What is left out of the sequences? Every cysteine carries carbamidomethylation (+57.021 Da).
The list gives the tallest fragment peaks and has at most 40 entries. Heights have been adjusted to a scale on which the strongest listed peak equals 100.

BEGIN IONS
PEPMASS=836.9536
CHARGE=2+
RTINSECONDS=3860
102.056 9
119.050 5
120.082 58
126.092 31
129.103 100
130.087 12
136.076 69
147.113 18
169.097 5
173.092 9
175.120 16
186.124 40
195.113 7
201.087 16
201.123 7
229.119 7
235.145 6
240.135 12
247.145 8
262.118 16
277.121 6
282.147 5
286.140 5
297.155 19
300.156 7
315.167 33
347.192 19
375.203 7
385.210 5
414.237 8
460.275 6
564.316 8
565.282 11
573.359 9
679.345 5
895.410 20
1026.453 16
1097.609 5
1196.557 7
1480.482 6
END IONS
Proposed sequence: GKEVYYVFNLLAEK
Confidence: more likely than not, 75%
Other contenders: GKEVYYVFNILAEK - less likely, 25%
The I/L forms fit the peaks equally well.
Fragment ions for the leading candidate: 102.06: Imm-E, 120.08: Imm-F, 129.10: y1-H2O, 130.09: y1-NH3, 136.08: Imm-Y, 147.11: y1, 169.10: b2-NH3, 173.09: AE-CO internal, 186.12: b2, 201.09: AE internal, 201.12: EV-CO internal, 229.12: EV internal, 247.15: VF internal, 262.12: FN internal, 297.16: b3-H2O, 315.17: b3, 347.19: y3, 375.20: FNL internal, 414.24: b4, 460.28: y4, 573.36: y5

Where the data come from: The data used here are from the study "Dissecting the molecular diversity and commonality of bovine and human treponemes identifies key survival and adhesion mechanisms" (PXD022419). Recorded for this sample: material: cell pellet. Proteolytic enzyme: trypsin. Instrument: Q Exactive.